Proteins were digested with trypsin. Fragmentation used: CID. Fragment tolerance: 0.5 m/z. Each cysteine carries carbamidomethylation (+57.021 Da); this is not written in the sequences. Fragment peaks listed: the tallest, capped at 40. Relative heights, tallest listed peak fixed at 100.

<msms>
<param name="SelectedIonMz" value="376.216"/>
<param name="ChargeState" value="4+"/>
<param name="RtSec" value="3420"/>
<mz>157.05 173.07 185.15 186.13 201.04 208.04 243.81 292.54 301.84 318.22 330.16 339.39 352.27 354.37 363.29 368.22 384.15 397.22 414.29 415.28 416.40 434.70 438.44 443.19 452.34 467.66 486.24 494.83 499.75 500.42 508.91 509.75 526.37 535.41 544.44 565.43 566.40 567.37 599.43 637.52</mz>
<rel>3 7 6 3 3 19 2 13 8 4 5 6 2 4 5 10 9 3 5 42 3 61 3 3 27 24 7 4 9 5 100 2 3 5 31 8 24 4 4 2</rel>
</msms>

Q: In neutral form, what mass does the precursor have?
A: M = (m/z − 1.00728) × 4 = 1500.835 Da.

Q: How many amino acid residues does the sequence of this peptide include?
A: Residues: 13.

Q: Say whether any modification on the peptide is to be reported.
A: Yes, specifically a heavy SILAC label on K13.

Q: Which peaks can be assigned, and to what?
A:
- 173.07: a2
- 201.04: b2
- 208.04: y3++
- 318.22: y2
- 368.22: b6++
- 384.15: y7++
- 415.28: y3
- 416.40: y3 isotope
- 434.70: y11+++
- 452.34: b8++
- 467.66: y12+++
- 486.24: y4
- 499.75: b9-H2O++
- 508.91: b9++
- 526.37: y9++
- 544.44: b10++
- 599.43: y5

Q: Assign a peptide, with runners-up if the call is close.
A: TVLHFHPALAPYK[+8.0142]
Match probability: 99%

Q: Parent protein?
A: Glycine--tRNA ligase (glyQS, A6QHA8), residues 360 to 372.

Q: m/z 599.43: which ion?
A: m/z 599.43 represents y5, namely the last 5 residues (LAPYK), charge 1+.

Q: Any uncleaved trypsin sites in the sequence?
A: None.